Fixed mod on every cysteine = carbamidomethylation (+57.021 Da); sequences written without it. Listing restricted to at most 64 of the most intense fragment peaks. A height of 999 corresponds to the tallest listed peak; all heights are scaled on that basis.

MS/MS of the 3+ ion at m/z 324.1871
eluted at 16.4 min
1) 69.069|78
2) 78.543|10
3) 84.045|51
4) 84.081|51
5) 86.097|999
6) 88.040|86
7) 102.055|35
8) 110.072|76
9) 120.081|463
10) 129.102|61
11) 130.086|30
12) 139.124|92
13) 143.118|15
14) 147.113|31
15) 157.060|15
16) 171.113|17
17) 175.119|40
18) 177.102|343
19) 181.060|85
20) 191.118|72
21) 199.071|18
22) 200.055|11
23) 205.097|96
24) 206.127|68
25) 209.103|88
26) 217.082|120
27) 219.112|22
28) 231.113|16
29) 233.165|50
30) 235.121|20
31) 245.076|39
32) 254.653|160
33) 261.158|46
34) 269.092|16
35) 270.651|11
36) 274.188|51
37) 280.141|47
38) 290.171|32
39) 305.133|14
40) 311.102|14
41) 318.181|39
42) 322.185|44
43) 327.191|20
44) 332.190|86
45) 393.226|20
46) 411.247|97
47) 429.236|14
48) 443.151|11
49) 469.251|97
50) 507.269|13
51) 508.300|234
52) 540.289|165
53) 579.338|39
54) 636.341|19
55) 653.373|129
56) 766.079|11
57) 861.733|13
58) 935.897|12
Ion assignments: [(78.543, "y1²⁺"), (86.097, "immonium L/I"), (88.040, "immonium D"), (110.072, "immonium H"), (120.081, "immonium F"), (143.118, "internal GL-CO"), (171.113, "internal GL"), (177.102, "internal FG-CO"), (205.097, "internal FG"), (233.165, "a2"), (261.158, "b2"), (270.651, "y4²⁺"), (318.181, "b3"), (327.191, "y5²⁺"), (429.236, "y7²⁺"), (540.289, "y4"), (636.341, "y5-NH3"), (653.373, "y5")]
Suggested sequence: LFGLLRDH
Reliability: 0.45
Alternatives: nothing close
Neutral mass: 969.539 Da

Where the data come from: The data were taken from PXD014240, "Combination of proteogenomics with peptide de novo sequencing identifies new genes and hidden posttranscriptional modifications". The sample was prepared from Sordaria macrospora. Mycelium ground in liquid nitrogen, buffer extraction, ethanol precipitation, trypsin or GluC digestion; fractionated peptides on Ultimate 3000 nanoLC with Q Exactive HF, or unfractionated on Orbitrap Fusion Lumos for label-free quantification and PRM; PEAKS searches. Recorded for this sample: strain: R19027 (wild type); genotype: wild type; genome: PRJNA391581; material: mycelium; time: 7 days; medium: BMM liquid medium; method: trypsin digestion, pH 8. The sample was digested using trypsin.